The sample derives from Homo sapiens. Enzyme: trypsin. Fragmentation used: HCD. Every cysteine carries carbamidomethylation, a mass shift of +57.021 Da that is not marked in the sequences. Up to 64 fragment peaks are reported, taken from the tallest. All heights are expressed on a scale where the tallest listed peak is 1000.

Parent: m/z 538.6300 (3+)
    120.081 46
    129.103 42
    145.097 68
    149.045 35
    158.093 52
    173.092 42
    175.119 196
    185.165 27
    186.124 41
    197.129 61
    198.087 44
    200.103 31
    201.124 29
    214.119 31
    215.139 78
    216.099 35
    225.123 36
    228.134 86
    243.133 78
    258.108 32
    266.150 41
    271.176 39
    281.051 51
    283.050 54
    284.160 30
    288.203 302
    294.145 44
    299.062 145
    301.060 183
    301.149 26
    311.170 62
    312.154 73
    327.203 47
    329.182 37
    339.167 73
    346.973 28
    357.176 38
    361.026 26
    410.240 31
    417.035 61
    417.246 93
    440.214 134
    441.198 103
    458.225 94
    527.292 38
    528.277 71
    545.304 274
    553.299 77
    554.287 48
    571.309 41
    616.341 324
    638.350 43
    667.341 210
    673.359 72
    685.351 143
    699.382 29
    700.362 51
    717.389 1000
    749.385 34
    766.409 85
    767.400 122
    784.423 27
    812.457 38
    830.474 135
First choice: QSIEINVITAQELR
Posterior probability: 0.90
Modifications: none | Molecular formula: C69H120N20O24 | Taxon: Homo sapiens | Measured neutral mass: 1612.868 Da | Order taken from the database: Q1-S2
Annotation: 145.097 [TA-CO internal], 158.093 [y1-NH3], 173.092 [TA internal], 175.119 [y1], 186.124 [NV-CO internal], 197.129 [IT-H2O internal], 198.087 [b2-H2O], 200.103 [AQ internal], 201.124 [SI internal], 214.119 [NV internal], 215.139 [IT internal], 216.099 [b2], 225.123 [IE-H2O internal], 228.134 [IN internal], 243.133 [IE internal], 258.108 [QE internal], 271.176 [y2-NH3], 288.203 [y2], 301.149 [TAQ internal], 311.170 [b3-H2O], 312.154 [b3-NH3], 327.203 [INV internal], 329.182 [b3], 339.167 [EIN-H2O internal], 357.176 [EIN internal], 417.246 [y3], 440.214 [b4-H2O], 441.198 [b4-NH3], 458.225 [b4], 527.292 [y4-H2O], 528.277 [y4-NH3], 545.304 [y4], 553.299 [b5-H2O], 554.287 [b5-NH3], 571.309 [b5], 616.341 [y5], 667.341 [b6-H2O], 685.351 [b6], 699.382 [y6-H2O], 700.362 [y6-NH3], 717.389 [y6], 766.409 [b7-H2O], 767.400 [b7-NH3], 784.423 [b7], 812.457 [y7-H2O], 830.474 [y7]